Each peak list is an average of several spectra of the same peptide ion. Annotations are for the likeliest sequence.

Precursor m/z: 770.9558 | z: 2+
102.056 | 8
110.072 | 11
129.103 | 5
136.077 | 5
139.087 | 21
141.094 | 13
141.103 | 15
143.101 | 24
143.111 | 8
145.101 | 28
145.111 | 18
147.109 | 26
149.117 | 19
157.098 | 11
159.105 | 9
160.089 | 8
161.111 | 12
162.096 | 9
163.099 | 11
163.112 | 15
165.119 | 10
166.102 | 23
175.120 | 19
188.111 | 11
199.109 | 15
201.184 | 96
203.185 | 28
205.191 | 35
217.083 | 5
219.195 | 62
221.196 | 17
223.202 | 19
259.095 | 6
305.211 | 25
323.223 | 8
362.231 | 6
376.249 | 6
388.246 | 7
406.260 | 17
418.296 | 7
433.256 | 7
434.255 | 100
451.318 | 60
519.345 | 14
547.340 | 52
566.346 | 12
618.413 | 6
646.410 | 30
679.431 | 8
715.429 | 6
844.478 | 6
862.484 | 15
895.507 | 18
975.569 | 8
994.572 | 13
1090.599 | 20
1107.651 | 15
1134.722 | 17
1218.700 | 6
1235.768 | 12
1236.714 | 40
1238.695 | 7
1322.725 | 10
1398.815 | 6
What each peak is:
102.056 → Imm-E
305.211 → cleaved tag
406.260 → a1
434.255 → b1
451.318 → y1
519.345 → a2
547.340 → b2
566.346 → y2
618.413 → a3
646.410 → b3
679.431 → y3
715.429 → b4-18
844.478 → b5-18
862.484 → b5
895.507 → y5
975.569 → b6
994.572 → y6
1090.599 → b7
1107.651 → y7
Top candidate: (itraq8)-EIVSELDK(itraq8) - 99%
Modified residues: an iTRAQ 8-plex tag on the N-terminus and an iTRAQ 8-plex tag on K8
Chemical formula: C54[13C]14H117N15[15N]2O22
Share of listed intensity explained: 36%
Backbone bonds with an ion: 6 of 7
Protein match: ATP-dependent protease ATPase subunit HslU (hslU, P0A6H5)
Position in protein: 8-15

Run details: The sample was prepared from Escherichia coli. Fragmentation used: HCD.